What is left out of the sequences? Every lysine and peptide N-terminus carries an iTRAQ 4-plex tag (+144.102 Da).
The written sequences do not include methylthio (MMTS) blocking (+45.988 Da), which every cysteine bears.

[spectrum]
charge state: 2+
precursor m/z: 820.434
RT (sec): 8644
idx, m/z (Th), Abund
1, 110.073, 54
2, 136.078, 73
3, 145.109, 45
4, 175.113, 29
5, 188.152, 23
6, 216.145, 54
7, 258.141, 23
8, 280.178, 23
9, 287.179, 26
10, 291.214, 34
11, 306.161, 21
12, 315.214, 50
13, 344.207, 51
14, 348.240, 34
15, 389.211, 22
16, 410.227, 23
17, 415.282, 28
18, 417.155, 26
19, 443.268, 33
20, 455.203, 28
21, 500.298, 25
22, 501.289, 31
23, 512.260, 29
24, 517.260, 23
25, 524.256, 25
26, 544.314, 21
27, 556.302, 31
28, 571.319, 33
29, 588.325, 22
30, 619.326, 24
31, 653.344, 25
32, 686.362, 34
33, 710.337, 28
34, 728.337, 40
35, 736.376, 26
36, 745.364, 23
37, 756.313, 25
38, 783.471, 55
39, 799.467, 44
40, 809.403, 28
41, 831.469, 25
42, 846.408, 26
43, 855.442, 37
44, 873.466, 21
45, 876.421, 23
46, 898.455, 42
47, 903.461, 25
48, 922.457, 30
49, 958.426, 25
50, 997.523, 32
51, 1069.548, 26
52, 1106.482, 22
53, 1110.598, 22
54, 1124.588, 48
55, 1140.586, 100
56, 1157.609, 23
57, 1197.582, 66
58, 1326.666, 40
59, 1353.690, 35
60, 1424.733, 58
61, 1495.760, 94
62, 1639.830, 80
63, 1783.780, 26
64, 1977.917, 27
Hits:
* AAGVGAFLVGEAFMR (prob. 0.99)
Modifications: only the fixed ones
Chemical formula: C72[13C]3H118N19[15N]O19S
Matched intensity: 27%
Source protein: Indole-3-glycerol phosphate synthase (trpC, B5ERI2)
Protein positions: 235-249
Organism: Acidithiobacillus ferrooxidans
Observed mass: 1638.853 Da
Marked peaks: 145.109 -> whole tag; 188.152 -> a1; 216.145 -> b1; 287.179 -> b2; 306.161 -> y2; 344.207 -> b3; 443.268 -> b4; 500.298 -> b5; 524.256 -> y4; 710.337 -> y6; 809.403 -> y7; 831.469 -> b8; 1069.548 -> y9; 1140.586 -> y10; 1353.690 -> y13; 1424.733 -> y14

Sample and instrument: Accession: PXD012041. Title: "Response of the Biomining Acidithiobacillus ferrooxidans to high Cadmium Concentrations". The sample is from Acidithiobacillus ferrooxidans ATCC 53993. Digest: trypsin. Analysis was carried out on TripleTOF 5600.